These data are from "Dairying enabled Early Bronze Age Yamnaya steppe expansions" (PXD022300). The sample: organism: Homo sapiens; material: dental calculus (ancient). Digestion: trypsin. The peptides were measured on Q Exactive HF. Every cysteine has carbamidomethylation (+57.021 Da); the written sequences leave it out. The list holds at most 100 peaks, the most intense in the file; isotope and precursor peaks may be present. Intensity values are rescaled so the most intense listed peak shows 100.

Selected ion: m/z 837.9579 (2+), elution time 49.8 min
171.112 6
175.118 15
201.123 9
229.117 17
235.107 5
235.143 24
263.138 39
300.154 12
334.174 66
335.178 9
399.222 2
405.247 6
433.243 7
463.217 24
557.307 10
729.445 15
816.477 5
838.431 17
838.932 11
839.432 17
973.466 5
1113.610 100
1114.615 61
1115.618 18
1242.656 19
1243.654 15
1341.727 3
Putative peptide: VYAVEPEASPLLTTGK
Confidence: good, 90%
Modified residues: none
Molecular formula: C76H123N17O25
Theoretical neutral mass: 1673.8876 Da
Precursor mass error: +8.1 ppm
Intensity explained: 88%
Backbone bonds with an ion: 6 of 15
Observed mass: 1673.901 Da
Residues whose order the peaks leave open: V1-Y2, P6-A8, P10-K16
Assignments: y11 (1113.61), b3 (334.17), y11 M+1 (1114.62), b2 (263.14), a2 (235.14), YAVE internal (463.22), y12 (1242.66), y11 M+2 (1115.62), VE internal (229.12), y12 M+1 (1243.65), y7 (729.45), AVE internal (300.15), y11^2+ (557.31), VE-CO internal (201.12), b3 M+1 (335.18), b4 (433.24), AV internal (171.11), a4 (405.25), y8 (816.48), YA internal (235.11), y13 (1341.73)